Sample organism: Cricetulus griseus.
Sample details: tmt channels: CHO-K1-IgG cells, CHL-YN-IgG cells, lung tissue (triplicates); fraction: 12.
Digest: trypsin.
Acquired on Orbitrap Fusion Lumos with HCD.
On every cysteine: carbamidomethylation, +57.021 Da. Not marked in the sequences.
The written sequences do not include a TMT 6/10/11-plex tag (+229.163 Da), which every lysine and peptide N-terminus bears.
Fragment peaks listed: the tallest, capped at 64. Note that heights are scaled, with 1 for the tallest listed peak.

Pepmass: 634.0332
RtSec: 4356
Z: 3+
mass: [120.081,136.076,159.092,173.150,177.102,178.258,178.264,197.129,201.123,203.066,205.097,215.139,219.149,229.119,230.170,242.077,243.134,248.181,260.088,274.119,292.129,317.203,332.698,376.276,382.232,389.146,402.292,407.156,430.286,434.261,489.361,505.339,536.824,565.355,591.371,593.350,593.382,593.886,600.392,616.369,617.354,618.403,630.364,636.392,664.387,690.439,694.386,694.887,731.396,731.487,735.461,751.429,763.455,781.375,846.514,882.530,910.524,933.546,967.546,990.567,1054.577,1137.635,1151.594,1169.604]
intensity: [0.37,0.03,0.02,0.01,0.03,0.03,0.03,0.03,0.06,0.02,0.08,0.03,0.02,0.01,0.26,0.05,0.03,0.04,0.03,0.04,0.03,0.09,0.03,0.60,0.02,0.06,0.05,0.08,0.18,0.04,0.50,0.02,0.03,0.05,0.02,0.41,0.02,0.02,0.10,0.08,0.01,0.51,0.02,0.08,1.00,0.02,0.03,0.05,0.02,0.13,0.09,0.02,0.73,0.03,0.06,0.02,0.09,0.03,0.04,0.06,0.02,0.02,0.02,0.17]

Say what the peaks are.
b4 664.39, b5 763.46, y1 376.28, y3 618.40, y2 489.36, b3 593.35, imm F 120.08, cleaved tag 230.17, b2 430.29, b9 1169.60, y4 731.49, y3-H2O 600.39, b1 317.20, a5 735.46, b6 910.52, a4 636.39, int. FG 205.10, int. FGSD 407.16, int. DI-CO 201.12, y7 990.57, y5 846.51, a2 402.29, int. GSD-H2O 242.08, a3 565.36, b7 967.55, int. FGS-H2O 274.12, int. IE-CO 215.14, int. IE 243.13, int. FGS 292.13, y6 933.55, int. FG-CO 177.10, imm Y 136.08, int. GSD 260.09, a6 882.53, b9-H2O 1151.59, y8 1137.64, b8 1054.58, int. SD 203.07, int. DI 229.12

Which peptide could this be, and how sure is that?
1. SIYAVFGSDIELK: 0.99

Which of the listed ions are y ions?
y1, y2, y3, y4, y5, y6, y7 and y8.